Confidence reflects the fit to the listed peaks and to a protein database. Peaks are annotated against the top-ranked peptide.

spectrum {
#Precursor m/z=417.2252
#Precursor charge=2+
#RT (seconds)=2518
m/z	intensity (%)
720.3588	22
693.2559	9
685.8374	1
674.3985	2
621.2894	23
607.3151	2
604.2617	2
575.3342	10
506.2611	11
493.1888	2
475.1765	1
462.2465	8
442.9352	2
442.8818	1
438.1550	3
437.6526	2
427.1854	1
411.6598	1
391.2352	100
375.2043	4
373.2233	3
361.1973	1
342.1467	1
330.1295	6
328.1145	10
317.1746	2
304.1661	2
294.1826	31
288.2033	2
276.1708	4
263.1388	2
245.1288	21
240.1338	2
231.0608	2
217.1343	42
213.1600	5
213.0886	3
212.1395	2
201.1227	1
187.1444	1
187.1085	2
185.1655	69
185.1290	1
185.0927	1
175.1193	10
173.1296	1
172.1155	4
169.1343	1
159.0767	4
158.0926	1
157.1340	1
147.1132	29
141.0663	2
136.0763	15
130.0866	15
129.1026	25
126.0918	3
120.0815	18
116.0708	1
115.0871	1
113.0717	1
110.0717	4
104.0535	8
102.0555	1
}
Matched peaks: 147.1132 (y1 +K); 294.1826 (y2 +F); 391.2352 (y3 +P); 506.2611 (y4 +D); 621.2894 (y5 +D); 720.3588 (y6 +V); 213.1600 (b2 +LV); 129.1026 (y1-H2O); 130.0866 (y1-NH3); 276.1708 (y2-H2O); 373.2233 (y3-H2O); 604.2617 (y5-NH3); 185.1655 (a2); 185.0927 (internal-DP-CO); 213.0886 (internal-DP); 217.1343 (internal-PF-CO); 231.0608 (internal-DD); 245.1288 (internal-PF); 328.1145 (internal-DDP); 330.1295 (internal-VDD); 427.1854 (internal-VDDP); 120.0815 (immonium F)
Shortlist:
1) LVDDPFK	confident
PTMs: none
Molecular formula: C39H60N8O12
Matched intensity: 78%
Bonds covered: 6 of 6
Protein match: Electron transport complex, RnfABCDGE type, G subunit (rnfG, A0A0B7GRV7)
Measured neutral mass: 832.436 Da

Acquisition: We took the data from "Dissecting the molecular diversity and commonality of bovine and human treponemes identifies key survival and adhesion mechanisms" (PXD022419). The sample: material: cell pellet. Enzyme used for proteolysis: trypsin. Tandem mass spectra were obtained on Q Exactive.